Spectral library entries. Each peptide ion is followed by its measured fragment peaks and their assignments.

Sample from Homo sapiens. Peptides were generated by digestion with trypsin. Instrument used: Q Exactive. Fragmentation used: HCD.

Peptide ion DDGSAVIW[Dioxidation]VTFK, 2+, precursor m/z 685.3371
1241.676/0.483
1165.596/0.096
1144.658/0.113
1143.664/0.094
1140.600/0.269
1030.586/0.102
1007.490/0.257
995.557/0.462 y8
983.523/0.098
981.566/0.125
949.486/0.094
939.528/0.096
924.526/0.771 y7
916.962/0.364
892.439/0.091
867.411/0.087
860.424/0.283
832.423/0.095
825.453/1.000 y6
807.422/0.089
795.405/0.088
789.406/0.097
777.366/0.108
769.869/0.093
712.370/0.421 y5
694.353/0.084 y5-H2O
690.388/0.088
687.361/0.106
687.031/0.095
683.369/0.366
681.359/0.240
672.394/0.194
621.344/0.108
527.206/0.089 b6-H2O
494.299/0.122 y4
446.153/0.105 b5
429.091/0.337
428.143/0.308 b5-H2O
410.131/0.100
395.231/0.277 y3
361.028/0.212
360.195/0.104
359.028/0.637
357.105/0.364 b4-H2O
355.071/0.225
354.215/0.088
294.182/0.212 y2
288.083/0.227 b3
244.166/0.090
243.134/0.089
242.076/0.093
240.097/0.135
233.130/0.120
231.060/0.389 b2
228.134/0.084
227.176/0.261
216.099/0.136 internal-GSA
215.139/0.238
203.067/0.096 a2
201.124/0.296
199.181/0.446
197.129/0.096
187.144/0.114
185.056/0.218
Match probability: 90%